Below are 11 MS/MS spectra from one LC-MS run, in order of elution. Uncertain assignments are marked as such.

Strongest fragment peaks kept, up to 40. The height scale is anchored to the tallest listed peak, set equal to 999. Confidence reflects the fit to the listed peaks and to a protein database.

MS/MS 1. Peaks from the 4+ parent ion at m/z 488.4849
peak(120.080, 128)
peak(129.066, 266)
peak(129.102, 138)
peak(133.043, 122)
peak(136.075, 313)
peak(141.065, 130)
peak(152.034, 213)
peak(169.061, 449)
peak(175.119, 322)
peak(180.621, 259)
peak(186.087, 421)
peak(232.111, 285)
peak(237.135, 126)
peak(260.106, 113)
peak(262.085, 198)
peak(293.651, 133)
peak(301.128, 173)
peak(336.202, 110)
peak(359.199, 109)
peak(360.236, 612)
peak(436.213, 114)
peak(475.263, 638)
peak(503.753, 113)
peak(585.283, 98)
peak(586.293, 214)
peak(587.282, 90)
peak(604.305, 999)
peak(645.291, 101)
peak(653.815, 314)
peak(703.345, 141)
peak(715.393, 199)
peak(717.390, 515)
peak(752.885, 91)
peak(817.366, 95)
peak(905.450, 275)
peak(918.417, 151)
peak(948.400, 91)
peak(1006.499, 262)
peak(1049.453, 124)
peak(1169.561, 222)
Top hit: GQTC[+57.0215]VVHYTGMLEDGK[+27.9949]K (prob. 0.80)
Peaks accounted for: 604.305 [y5]; 475.263 [y4]; 717.390 [y6]; 169.061 [b2-NH3]; 186.087 [b2]; 653.815 [y11++]; 136.075 [Imm-Y]; 905.450 [y8]; 1006.499 [y9]; 180.621 [y3++]; 1169.561 [y10]; 586.293 [y5-H2O]; 703.345 [y12++]; 129.102 [y1-H2O]; 293.651 [y5-H2O++]; 436.213 [y11+++]; 503.753 [y9++]; 359.199 [y6++]; 645.291 [y11-NH3++]; 585.283 [y10++]; 752.885 [y13++]; 587.282 [y5-NH3]

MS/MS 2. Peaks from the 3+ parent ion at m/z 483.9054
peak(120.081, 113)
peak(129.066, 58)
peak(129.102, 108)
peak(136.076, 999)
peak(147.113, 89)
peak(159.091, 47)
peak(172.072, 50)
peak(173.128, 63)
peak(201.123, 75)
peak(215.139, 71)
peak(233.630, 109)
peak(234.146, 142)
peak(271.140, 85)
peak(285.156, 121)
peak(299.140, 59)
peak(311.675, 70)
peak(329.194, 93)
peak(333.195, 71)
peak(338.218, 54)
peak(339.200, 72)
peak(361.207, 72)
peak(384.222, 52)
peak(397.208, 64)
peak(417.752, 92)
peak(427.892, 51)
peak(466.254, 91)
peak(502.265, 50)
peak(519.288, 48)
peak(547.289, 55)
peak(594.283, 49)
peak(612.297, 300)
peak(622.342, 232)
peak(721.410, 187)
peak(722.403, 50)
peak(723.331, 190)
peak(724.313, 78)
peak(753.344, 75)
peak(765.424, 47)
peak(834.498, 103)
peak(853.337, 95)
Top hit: LNGVYYQGGTYSK (prob. 0.99)
Peaks accounted for: 136.076 [Imm-Y]; 612.297 [y6]; 723.331 [y7-NH3]; 234.146 [y2]; 285.156 [b3]; 129.102 [y1-H2O]; 147.113 [y1]; 271.140 [int NGV]; 397.208 [y3]; 547.289 [b5]; 384.222 [b4]; 172.072 [int NG]; 594.283 [y6-H2O]

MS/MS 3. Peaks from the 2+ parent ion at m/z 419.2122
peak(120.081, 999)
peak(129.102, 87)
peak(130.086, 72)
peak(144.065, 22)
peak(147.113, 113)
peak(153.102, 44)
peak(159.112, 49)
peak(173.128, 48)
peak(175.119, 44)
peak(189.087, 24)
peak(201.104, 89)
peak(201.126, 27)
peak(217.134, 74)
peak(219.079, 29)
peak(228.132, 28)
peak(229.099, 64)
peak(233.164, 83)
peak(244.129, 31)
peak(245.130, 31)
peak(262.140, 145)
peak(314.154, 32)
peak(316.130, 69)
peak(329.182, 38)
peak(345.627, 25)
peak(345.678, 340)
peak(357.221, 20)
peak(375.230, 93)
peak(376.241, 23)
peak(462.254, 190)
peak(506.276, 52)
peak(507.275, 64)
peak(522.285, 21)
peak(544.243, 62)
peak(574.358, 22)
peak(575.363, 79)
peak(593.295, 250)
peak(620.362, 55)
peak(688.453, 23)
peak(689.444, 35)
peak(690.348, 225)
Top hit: FPMSIDK (prob. 0.99)
Peaks accounted for: 120.081 [Imm-F]; 345.678 [y6++]; 593.295 [y5]; 690.348 [y6]; 462.254 [y4]; 262.140 [y2]; 147.113 [y1]; 201.104 [int PM-CO]; 129.102 [y1-H2O]; 217.134 [a2]; 130.086 [y1-NH3]; 316.130 [int PMS]; 229.099 [int PM]; 544.243 [int PMSID]; 244.129 [y2-H2O]; 245.130 [b2]; 219.079 [int MS]

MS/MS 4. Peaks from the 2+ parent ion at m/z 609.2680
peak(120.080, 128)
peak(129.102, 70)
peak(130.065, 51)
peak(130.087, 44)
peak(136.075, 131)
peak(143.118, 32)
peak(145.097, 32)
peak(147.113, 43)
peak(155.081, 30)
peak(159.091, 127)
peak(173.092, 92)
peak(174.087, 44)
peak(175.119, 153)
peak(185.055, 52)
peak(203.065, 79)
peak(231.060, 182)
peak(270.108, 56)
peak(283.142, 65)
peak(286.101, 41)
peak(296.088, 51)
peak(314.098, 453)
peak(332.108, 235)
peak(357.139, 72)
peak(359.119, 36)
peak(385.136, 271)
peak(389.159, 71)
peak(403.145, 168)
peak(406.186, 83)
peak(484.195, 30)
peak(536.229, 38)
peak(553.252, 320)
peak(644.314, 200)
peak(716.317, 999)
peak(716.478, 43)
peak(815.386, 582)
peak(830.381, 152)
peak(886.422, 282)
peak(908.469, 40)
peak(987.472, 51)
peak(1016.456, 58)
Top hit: EDSAVYFC[+57.0215]AR (prob. 0.99)
Peaks accounted for: 716.317 [y5]; 815.386 [y6]; 314.098 [b3-H2O]; 553.252 [y4]; 886.422 [y7]; 385.136 [b4-H2O]; 332.108 [b3]; 403.145 [b4]; 175.119 [y1]; 136.075 [Imm-Y]; 120.080 [Imm-F]; 406.186 [y3]; 203.065 [int DS]; 389.159 [y3-NH3]; 185.055 [int DS-H2O]; 536.229 [y4-NH3]

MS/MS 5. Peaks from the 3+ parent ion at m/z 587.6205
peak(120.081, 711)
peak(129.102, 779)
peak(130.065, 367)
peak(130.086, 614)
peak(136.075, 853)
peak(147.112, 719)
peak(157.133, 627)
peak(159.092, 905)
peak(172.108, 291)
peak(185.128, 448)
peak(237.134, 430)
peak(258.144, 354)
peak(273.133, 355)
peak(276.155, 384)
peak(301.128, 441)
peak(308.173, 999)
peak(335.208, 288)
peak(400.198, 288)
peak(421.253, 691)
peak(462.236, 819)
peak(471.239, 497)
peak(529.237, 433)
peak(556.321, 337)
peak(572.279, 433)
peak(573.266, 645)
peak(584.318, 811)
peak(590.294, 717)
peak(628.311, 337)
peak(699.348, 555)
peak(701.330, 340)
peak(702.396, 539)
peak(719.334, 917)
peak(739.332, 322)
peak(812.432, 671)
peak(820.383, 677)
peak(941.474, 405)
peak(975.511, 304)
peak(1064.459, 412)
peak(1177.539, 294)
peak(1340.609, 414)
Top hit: IAVHYLDETEQWEK (prob. 0.99)
Peaks accounted for: 308.173 [int AVH]; 719.334 [y5]; 159.092 [Imm-W]; 136.075 [Imm-Y]; 462.236 [y3]; 584.318 [b5]; 129.102 [y1-H2O]; 147.112 [y1]; 590.294 [y4]; 421.253 [b4]; 820.383 [y6]; 812.432 [b7]; 573.266 [y4-NH3]; 157.133 [a2]; 130.086 [y1-NH3]; 471.239 [b8++]; 185.128 [b2]; 301.128 [int HY]; 529.237 [int HYLD]; 572.279 [y4-H2O]; 237.134 [int VH]; 1340.609 [y10]; 1064.459 [y8]; 941.474 [b8]; 276.155 [y2]; 273.133 [int HY-CO]; 258.144 [y2-H2O]; 701.330 [y5-H2O]; 556.321 [a5]; 739.332 [y11++]; 1177.539 [y9]; 400.198 [int VHY]

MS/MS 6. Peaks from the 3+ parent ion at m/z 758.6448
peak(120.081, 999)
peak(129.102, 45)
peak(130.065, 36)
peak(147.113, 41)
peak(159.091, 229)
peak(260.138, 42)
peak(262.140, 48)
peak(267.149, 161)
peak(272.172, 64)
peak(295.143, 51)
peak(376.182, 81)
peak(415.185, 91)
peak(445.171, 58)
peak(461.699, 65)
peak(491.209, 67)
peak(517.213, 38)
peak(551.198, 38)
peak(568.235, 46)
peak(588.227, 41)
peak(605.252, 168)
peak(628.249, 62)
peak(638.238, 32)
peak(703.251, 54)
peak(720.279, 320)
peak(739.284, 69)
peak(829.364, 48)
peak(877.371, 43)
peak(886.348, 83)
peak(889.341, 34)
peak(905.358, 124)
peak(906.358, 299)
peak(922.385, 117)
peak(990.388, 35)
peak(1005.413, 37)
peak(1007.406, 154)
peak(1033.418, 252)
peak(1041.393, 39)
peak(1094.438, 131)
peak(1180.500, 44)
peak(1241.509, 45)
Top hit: no confident match

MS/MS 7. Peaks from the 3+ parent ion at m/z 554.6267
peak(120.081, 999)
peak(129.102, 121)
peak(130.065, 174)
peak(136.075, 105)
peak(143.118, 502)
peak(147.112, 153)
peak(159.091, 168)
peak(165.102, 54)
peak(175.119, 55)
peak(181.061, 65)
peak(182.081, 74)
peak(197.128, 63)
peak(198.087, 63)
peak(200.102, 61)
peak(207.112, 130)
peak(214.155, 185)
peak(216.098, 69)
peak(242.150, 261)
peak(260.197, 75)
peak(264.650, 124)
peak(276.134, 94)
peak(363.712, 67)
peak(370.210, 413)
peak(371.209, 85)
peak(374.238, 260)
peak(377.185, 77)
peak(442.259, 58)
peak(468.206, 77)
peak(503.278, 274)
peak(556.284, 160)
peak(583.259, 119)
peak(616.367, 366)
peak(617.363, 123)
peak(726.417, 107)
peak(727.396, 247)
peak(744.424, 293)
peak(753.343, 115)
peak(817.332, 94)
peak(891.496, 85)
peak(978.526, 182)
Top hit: [+57.0215]-IAQWQSFQLEGGLK (prob. 0.75)
Peaks accounted for: 120.081 [Imm-F]; 143.118 [a1]; 370.210 [b3]; 616.367 [y6]; 744.424 [y7]; 503.278 [y5]; 242.150 [b2]; 374.238 [y4]; 727.396 [y7-NH3]; 214.155 [a2]; 978.526 [y9]; 159.091 [Imm-W]; 556.284 [b4]; 147.112 [y1]; 129.102 [y1-H2O]; 726.417 [y7-H2O]; 276.134 [int FQ]; 891.496 [y8]; 260.197 [y2]; 216.098 [int QS]; 363.712 [y7-H2O++]; 198.087 [int QS-H2O]; 200.102 [int AQ]

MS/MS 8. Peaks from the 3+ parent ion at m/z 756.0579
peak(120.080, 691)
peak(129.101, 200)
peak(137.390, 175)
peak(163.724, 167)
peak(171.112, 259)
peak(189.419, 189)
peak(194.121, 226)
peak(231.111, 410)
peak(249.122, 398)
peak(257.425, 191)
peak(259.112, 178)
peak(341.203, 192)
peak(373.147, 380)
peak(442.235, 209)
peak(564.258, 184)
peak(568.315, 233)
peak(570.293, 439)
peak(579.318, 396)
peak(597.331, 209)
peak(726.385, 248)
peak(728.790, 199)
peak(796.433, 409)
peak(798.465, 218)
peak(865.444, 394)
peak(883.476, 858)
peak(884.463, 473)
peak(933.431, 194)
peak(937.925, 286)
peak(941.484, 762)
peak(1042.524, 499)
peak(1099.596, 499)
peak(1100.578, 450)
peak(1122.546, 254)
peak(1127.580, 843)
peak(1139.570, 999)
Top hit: RPSQVLDSPFPTGSAFGFSLR (prob. 0.99)
Peaks accounted for: 1139.570 [y11]; 883.476 [b8]; 1127.580 [b10]; 941.484 [y9]; 120.080 [Imm-F]; 1042.524 [y10]; 884.463 [y8]; 570.293 [y11++]; 796.433 [b7]; 579.318 [y5]; 865.444 [b8-H2O]; 1122.546 [y11-NH3]; 726.385 [y6]; 568.315 [b5]; 442.235 [b8++]; 341.203 [b6++]

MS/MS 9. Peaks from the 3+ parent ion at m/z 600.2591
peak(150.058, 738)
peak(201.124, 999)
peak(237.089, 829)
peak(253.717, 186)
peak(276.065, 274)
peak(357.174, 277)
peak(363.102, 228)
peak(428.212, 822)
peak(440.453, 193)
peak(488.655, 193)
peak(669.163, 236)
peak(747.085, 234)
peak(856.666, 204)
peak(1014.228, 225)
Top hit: DLQAIC[+57.0215]GISC[+57.0215]DELSSM (prob. 0.85)
Peaks accounted for: 201.124 [a2]; 237.089 [y2]; 428.212 [b4]; 150.058 [y1]; 357.174 [b3]; 276.065 [int C[+57.0215]D]

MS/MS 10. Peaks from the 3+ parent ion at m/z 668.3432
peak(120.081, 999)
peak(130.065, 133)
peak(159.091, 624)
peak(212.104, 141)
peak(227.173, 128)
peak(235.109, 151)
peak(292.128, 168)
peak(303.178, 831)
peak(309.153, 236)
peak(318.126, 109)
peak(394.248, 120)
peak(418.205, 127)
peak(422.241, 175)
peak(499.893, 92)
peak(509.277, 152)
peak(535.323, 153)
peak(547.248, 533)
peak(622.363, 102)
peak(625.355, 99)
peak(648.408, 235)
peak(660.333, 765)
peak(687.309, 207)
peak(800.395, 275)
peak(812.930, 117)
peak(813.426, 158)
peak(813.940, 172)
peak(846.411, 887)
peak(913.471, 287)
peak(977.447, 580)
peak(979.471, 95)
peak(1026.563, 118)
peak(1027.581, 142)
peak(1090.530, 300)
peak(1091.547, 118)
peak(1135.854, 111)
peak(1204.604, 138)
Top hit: SGFSPPNILLMWLEDQR (prob. 0.99)
Peaks accounted for: 120.081 [Imm-F]; 846.411 [y6]; 303.178 [y2]; 660.333 [y5]; 159.091 [Imm-W]; 977.447 [y7]; 547.248 [y4]; 1090.530 [y8]; 913.471 [b9]; 800.395 [b8]; 309.153 [int PPN]; 648.408 [int PPNILL]; 687.309 [b7]; 422.241 [int PPNI]; 292.128 [b3]; 813.426 [y13++ iso1]; 535.323 [int PPNIL]; 235.109 [int FS]; 212.104 [int PN]; 227.173 [int IL]; 418.205 [y3]; 1026.563 [b10]; 812.930 [y13++]; 318.126 [int MW]

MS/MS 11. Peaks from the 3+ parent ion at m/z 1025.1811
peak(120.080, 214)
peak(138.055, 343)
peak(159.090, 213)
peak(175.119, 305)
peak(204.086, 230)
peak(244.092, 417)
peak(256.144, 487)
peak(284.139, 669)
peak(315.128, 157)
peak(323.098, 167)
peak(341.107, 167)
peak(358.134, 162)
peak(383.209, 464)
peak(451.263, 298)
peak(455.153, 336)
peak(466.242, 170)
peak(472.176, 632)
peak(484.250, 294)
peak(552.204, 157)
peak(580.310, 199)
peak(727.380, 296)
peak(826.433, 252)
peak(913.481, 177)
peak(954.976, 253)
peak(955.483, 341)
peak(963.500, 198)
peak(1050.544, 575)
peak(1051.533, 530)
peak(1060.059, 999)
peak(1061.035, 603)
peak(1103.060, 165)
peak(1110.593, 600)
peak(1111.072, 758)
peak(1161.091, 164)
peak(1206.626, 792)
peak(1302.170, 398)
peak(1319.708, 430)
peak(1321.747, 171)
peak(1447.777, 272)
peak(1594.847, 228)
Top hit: [+43.0058]-AENNPWVTPIADQFQLGVSHVFEYIR (prob. 0.70)
Peaks accounted for: 1060.059 [y18++]; 1206.626 [y10]; 284.139 [int PW]; 472.176 [b4]; 1110.593 [y19++]; 1050.544 [y8]; 1051.533 [y18-NH3++]; 256.144 [int PW-CO]; 383.209 [int PWV]; 1319.708 [y11]; 244.092 [b2]; 955.483 [y16++ iso1]; 455.153 [b4-NH3]; 175.119 [y1]; 451.263 [y3]; 727.380 [y5]; 1447.777 [y12]; 954.976 [y16++]; 826.433 [y6]; 1594.847 [y13]; 120.080 [Imm-F]; 159.090 [Imm-W]; 580.310 [y4]; 963.500 [y7]; 341.107 [b3-NH3]; 358.134 [b3]; 315.128 [int ADQ]; 552.204 [b5-NH3]

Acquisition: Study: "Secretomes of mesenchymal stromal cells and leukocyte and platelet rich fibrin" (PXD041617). The biological source of the sample is Homo sapiens. Recorded for this sample: material: L-PRF conditioned medium; extract: conditioned medium, 3 kDa ultrafiltration. The proteins had been digested by trypsin. Peptides were fragmented with HCD and the spectra were recorded on LTQ Orbitrap Elite.